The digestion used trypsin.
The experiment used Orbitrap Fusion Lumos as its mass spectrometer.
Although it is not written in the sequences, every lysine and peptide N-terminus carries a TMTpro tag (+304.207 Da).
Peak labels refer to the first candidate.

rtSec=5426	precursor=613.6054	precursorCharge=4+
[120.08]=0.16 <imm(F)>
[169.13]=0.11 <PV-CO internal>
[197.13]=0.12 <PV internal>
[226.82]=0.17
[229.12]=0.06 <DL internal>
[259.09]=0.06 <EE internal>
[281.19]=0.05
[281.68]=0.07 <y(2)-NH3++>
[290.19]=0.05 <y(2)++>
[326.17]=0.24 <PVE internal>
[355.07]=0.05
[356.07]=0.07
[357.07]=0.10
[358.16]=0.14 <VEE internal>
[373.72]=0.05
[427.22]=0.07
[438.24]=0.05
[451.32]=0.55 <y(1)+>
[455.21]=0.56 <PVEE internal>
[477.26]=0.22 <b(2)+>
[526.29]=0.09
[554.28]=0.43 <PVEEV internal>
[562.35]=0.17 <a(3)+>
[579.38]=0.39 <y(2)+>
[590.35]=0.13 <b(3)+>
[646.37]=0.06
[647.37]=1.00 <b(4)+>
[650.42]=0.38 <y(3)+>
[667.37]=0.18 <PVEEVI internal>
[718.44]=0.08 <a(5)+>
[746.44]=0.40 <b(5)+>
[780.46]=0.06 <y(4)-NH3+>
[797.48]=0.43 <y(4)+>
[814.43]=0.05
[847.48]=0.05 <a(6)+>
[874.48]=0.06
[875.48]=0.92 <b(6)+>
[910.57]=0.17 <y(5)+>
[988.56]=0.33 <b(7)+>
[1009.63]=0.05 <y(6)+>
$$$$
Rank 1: GDLGVEIPVEEVIFAQK (prob. 0.99)
Calculated monoisotopic mass: 2450.3918 Da
Stretches of unproven order: G1-D2, P8-E11